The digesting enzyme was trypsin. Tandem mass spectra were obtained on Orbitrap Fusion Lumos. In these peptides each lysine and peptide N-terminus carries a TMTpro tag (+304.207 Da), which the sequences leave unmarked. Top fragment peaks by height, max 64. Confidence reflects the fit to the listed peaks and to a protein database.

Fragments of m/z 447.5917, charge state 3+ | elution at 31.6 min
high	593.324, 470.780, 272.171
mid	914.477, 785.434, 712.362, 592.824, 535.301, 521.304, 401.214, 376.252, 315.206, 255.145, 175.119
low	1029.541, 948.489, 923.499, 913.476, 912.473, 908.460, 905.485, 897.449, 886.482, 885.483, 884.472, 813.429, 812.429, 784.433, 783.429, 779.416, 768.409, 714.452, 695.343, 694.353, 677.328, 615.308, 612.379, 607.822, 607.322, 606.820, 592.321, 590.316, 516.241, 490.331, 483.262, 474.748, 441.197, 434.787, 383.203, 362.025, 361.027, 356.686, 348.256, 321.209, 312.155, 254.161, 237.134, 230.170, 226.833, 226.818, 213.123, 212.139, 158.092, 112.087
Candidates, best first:
  APRPVDEPR	99%
Share of listed intensity explained: 60%; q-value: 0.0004; Precursor neutral mass: 1339.753 Da
Assigned peaks: 175.119: y1 | 272.171: y2 | 401.214: y3 | 516.241: y4 | 615.308: y5 | 712.362: y6 | 356.686: y6 2+ | 483.262: y8 2+ | 376.252: b1 | 315.206: b3 2+ | 470.780: b6 2+ | 535.301: b7 2+ | 158.092: y1-NH3 | 254.161: y2-H2O | 255.145: y2-NH3 | 383.203: y3-H2O | 694.353: y6-H2O | 948.489: y8-NH3 | 474.748: y8-NH3 2+ | 612.379: b3-NH3 | 348.256: a1 | 312.155: int PVD | 441.197: int PVDE | 112.087: imm R-NH3